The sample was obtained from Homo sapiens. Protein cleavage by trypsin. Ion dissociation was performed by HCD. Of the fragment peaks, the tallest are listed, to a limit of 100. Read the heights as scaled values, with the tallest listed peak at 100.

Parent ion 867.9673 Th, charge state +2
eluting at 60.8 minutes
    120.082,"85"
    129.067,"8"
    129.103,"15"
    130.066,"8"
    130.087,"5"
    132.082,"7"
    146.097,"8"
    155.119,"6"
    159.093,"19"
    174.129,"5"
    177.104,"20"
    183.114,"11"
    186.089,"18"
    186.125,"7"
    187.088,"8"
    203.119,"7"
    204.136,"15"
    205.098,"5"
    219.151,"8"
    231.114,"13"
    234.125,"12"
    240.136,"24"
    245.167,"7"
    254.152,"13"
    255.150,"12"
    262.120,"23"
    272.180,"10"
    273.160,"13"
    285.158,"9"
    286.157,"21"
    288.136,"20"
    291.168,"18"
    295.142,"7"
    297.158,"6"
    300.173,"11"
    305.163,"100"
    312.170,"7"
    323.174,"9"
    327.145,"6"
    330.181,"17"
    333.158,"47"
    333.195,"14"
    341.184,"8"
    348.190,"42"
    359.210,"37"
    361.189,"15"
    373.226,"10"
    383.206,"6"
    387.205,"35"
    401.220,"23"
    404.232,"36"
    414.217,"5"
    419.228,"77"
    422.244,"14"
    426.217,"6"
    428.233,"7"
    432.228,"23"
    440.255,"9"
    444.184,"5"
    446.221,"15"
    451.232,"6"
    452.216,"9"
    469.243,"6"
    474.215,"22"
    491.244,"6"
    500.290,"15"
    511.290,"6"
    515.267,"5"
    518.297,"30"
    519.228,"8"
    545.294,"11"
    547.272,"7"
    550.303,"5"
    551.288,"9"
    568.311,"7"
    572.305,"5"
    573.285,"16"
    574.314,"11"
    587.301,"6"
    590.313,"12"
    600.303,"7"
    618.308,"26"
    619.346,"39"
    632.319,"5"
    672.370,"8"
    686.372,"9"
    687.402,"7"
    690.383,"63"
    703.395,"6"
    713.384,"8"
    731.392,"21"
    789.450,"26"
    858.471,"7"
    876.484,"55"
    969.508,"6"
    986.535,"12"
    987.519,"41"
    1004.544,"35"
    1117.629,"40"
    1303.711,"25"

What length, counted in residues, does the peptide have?
It contains 18 residues.

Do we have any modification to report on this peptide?
No modifications to list.

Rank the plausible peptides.
AGGFVWLQSVATVAGSGK
Reliability: very high

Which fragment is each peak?
- imm F, 120.082
- b2, 129.067
- y1-H2O, 129.103
- y1-NH3, 130.087
- imm W, 159.093
- int(GF-CO), 177.104
- b3, 186.089
- y2-H2O, 186.125
- y2, 204.136
- int(GF), 205.098
- int(GGF), 262.120
- int(WL-CO), 272.180
- y3-H2O, 273.160
- int(VW), 286.157
- y3, 291.168
- int(WL), 300.173
- a4, 305.163
- y4-H2O, 330.181
- b4, 333.158
- y4, 348.190
- int(GGFV), 361.189
- y5-H2O, 401.220
- a5, 404.232
- b5-H2O, 414.217
- y5, 419.228
- int(WLQ), 428.233
- b5, 432.228
- y6-H2O, 500.290
- int(WLQS), 515.267
- y6, 518.297
- a6, 590.313
- b6-H2O, 600.303
- b6, 618.308
- y7, 619.346
- y8-H2O, 672.370
- y8, 690.383
- a7, 703.395
- b7-H2O, 713.384
- b7, 731.392
- y9, 789.450
- y10-H2O, 858.471
- y10, 876.484
- y11-H2O, 986.535
- y11-NH3, 987.519
- y11, 1004.544
- y12, 1117.629
- y13, 1303.711

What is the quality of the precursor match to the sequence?
That is an error of +5.7 ppm, since the calculated m/z is 867.9623.

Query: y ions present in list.
y2, y3, y4, y5, y6, y7, y8, y9, y10, y11, y12 and y13.